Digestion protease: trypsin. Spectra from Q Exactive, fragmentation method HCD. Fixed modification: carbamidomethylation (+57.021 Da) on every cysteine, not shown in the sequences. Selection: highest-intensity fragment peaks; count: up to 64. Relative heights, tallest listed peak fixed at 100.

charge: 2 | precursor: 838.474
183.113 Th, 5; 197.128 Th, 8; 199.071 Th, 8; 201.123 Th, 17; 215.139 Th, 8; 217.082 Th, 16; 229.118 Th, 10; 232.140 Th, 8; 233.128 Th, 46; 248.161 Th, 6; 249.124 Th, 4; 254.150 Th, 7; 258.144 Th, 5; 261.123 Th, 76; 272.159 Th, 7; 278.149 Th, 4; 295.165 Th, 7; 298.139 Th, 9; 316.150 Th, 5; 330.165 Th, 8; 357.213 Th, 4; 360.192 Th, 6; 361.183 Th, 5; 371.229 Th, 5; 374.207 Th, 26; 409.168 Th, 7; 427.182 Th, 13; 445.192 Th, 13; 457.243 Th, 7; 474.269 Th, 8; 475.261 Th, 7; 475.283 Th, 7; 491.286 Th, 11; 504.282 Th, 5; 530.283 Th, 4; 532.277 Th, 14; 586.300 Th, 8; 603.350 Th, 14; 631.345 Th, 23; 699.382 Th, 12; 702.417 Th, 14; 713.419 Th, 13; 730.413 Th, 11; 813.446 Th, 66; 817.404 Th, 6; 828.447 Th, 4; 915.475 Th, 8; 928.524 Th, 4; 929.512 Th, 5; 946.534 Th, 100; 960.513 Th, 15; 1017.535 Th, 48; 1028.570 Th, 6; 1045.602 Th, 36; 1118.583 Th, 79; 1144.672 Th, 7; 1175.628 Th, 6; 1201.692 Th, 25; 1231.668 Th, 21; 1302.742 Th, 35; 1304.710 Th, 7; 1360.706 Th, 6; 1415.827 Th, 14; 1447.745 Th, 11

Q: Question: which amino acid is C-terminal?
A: Lysine (K)

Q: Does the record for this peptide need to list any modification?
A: None to report.

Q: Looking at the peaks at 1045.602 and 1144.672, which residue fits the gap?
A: The residue mass of valine (V) is 99.068, which matches the gap of 99.070.

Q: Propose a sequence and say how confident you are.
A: PYITGVVPFGGINITK (0.99)

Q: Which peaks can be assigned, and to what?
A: [(946.534, "y9"), (261.123, "b2"), (233.128, "a2"), (1045.602, "y10"), (1302.742, "y13"), (374.207, "b3"), (1201.692, "y12"), (631.345, "b6"), (532.277, "b5"), (702.417, "y7"), (1415.827, "y14"), (603.350, "a6"), (730.413, "b7"), (586.300, "int PFGGIN"), (215.139, "int IT"), (197.128, "int VP"), (272.159, "int ITG"), (457.243, "b4-H2O"), (254.150, "int ITG-H2O"), (1144.672, "y11"), (475.283, "y4"), (1028.570, "y10-NH3"), (248.161, "y2"), (929.512, "y9-NH3"), (371.229, "int ITGV"), (258.144, "int TGV"), (504.282, "a5"), (357.213, "int TGVV"), (928.524, "y9-H2O")]

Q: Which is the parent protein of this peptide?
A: Cell division protein FtsA (ftsA, O66808), residues 227 to 242.

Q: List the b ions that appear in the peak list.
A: b2, b3, b5, b6 and b7.

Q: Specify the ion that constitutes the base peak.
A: m/z 946.534 is y9: the last 9 residues (PFGGINITK), charge 1+.

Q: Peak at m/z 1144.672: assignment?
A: m/z 1144.672 = y11; the last 11 residues (VVPFGGINITK), charge 1+.